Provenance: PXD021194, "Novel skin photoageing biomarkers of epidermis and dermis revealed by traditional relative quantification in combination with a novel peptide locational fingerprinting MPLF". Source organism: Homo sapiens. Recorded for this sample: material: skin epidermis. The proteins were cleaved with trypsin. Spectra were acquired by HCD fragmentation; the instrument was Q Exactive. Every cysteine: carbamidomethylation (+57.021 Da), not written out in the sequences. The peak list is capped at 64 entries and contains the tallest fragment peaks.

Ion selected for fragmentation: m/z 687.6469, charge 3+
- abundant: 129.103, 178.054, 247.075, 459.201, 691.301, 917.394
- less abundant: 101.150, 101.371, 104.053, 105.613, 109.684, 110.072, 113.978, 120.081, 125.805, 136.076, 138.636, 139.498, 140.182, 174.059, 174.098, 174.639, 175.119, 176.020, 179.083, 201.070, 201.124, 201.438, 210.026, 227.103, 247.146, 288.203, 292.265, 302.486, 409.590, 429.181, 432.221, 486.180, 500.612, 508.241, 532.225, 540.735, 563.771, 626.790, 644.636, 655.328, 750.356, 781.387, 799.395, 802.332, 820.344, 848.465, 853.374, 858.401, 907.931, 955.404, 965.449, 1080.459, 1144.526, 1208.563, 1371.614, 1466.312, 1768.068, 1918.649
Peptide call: MDVTDKYKYPEGSDQER
ID confidence: near certain, 99%
PTMs: none
Formula: C87H133N23O33S
Calculated mass: 2059.9157 Da
Error: +1.5 ppm
Share of listed intensity explained: 61%
Organism: Homo sapiens
Neutral mass: 2059.919 Da
Order taken from the database: T4-D5, G12-D14, Q15-E16
Fragment annotation:
| m/z | ion |
|---|---|
| 917.394 | y8 |
| 691.301 | y6 |
| 247.075 | b2 |
| 459.201 | y8^2 |
| 136.076 | immonium Y |
| 175.119 | y1 |
| 104.053 | immonium M |
| 1080.459 | y9 |
| 432.221 | y3 |
| 820.344 | y7 |
| 858.401 | y14^2 |
| 965.449 | y16^2 |
| 802.332 | y7-H2O |
| 1144.526 | b9 |
| 907.931 | y15^2 |
| 227.103 | internal-PE |
| 540.735 | y9^2 |
| 1371.614 | y11 |
| 1208.563 | y10 |
| 750.356 | y12^2 |
| 532.225 | y9-NH3^2 |
| 486.180 | internal-PEGSD |
| 853.374 | b7 |
| 201.124 | internal-VT |
| 429.181 | b4-H2O |
| 563.771 | b9-H2O^2 |
| 508.241 | internal-TDKY |